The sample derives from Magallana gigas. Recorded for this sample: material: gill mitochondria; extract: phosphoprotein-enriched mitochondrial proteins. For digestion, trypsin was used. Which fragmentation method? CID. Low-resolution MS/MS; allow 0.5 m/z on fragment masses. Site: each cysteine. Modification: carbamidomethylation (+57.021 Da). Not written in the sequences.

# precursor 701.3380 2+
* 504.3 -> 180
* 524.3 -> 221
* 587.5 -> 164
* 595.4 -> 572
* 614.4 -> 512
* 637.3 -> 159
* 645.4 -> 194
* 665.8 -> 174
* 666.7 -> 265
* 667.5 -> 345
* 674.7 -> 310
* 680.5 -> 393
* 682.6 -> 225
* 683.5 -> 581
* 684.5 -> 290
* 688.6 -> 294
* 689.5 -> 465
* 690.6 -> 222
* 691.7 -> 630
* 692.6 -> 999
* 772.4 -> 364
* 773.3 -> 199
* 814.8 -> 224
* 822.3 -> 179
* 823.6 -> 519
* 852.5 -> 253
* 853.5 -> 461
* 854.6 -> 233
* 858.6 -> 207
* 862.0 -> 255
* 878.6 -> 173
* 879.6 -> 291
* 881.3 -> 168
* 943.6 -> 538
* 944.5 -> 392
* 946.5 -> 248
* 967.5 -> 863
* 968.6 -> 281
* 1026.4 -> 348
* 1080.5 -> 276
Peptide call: SSFINWYVEEK
P(correct): 0.99
Modified residues: none | Monoisotopic mass: 1400.6612 Da | Intensity explained: 30% | Bond coverage: 6 of 10 | Observed mass: 1400.661 Da | Stretches of unproven order: V8-K11
Assigned peaks:
ion	m/z
y4	504.3
y9^2+	614.4
y5	667.5
parent-H2O^2+	692.6
y6	853.5
y6 iso1	854.6
y7	967.5
y7 iso1	968.6
y8	1080.5